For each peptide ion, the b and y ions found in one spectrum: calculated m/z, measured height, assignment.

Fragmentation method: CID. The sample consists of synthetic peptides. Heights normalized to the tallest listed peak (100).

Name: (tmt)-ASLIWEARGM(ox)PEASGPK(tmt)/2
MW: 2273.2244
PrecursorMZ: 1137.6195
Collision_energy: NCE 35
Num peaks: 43
376.276 17 y1
388.239 10 b2
473.328 40 y2
501.323 35 b3
530.350 44 y3
531.279 8 y8++
614.407 44 b4
617.382 44 y4
673.358 12 y11++
680.866 2 b10++
688.419 92 y5
729.392 2 b11++
737.880 2 y12++
793.914 4 b12++
800.487 21 b5
817.462 10 y6
829.432 4 b13++
830.919 4 y13++
872.948 4 b14++
887.461 4 y14++
901.459 12 b15++
914.514 100 y7
929.529 71 b6
949.985 8 b16++
987.519 17 y16++
1000.567 19 b7
1061.550 19 y8
1118.571 19 y9
1156.668 31 b8
1213.689 10 b9
1274.672 8 y10
1345.710 33 y11
1360.724 56 b10
1457.777 2 b11
1474.752 10 y12
1586.820 33 b12
1657.857 17 b13
1660.831 17 y13
1744.889 17 b14
1773.916 6 y14
1801.910 8 b15
1898.963 4 b16
1974.032 2 y16

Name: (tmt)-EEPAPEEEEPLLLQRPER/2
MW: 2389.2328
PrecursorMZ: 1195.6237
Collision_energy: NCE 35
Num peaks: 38
359.213 4 b1
401.214 5 y3
488.255 26 b2
557.315 1 y4
561.343 3 y9++
585.308 3 b3
625.864 2 y10++
656.345 17 b4
685.374 2 y5
690.386 3 y11++
753.398 1 b5
754.907 3 y12++
798.458 2 y6
867.955 10 y14++
882.441 18 b6
903.473 2 y15++
911.542 2 y7
952.000 100 y16++
995.520 5 b15++
1011.483 17 b7
1016.521 20 y17++
1024.626 3 y8
1044.047 2 b16++
1108.568 38 b17++
1121.679 30 y9
1140.526 20 b8
1250.722 12 y10
1269.568 29 b9
1379.764 7 y11
1479.705 3 b11
1508.807 11 y12
1592.789 6 b12
1637.849 1 y13
1705.873 4 b13
1734.902 5 y14
1833.932 3 b14
1902.992 6 y16
1990.033 4 b15

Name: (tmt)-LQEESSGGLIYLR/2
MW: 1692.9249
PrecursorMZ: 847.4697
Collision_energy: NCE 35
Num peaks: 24
288.203 7 y2
343.254 59 b1
451.266 18 y3
471.313 59 b2
547.796 4 y10++
564.350 21 y4
600.355 77 b3
677.434 9 y5
729.398 88 b4
734.456 27 y6
791.477 56 y7
816.430 66 b5
878.509 34 y8
903.462 12 b6
960.484 15 b7
965.541 100 y9
1017.505 48 b8
1094.584 95 y10
1130.589 85 b9
1223.627 54 y11
1243.673 83 b10
1351.685 75 y12
1406.736 36 b11
1519.821 21 b12

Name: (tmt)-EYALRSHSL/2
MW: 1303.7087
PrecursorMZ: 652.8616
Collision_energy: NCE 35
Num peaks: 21
219.134 3 y2
300.167 2 y5++
356.193 9 y3
359.213 60 b1
392.227 2 y7++
431.753 50 b5++
443.225 14 y4
473.759 7 y8++
475.269 14 b6++
522.276 61 b2
543.798 100 b7++
587.314 96 b8++
593.313 42 b3
599.326 36 y5
706.397 30 b4
712.410 18 y6
783.447 35 y7
862.498 31 b5
946.510 87 y8
949.530 9 b6
1086.589 3 b7

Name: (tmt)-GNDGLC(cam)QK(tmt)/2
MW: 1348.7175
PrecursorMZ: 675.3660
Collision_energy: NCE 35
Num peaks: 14
287.192 3 b1
376.276 12 y1
401.235 6 b2
504.334 8 y2
516.262 100 b3
573.283 6 b4
664.365 11 y3
686.367 5 b5
777.449 5 y4
834.471 96 y5
846.398 4 b6
949.497 5 y6
974.456 8 b7
1063.540 3 y7

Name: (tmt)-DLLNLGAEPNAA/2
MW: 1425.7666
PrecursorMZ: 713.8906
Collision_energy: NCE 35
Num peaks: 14
275.135 2 y3
345.197 2 b1
372.188 47 y4
501.230 19 y5
571.365 6 b3
572.267 4 y6
629.289 13 y7
685.408 34 b4
742.373 8 y8
798.492 17 b5
855.514 6 b6
856.416 6 y9
926.551 42 b7
1055.593 100 b8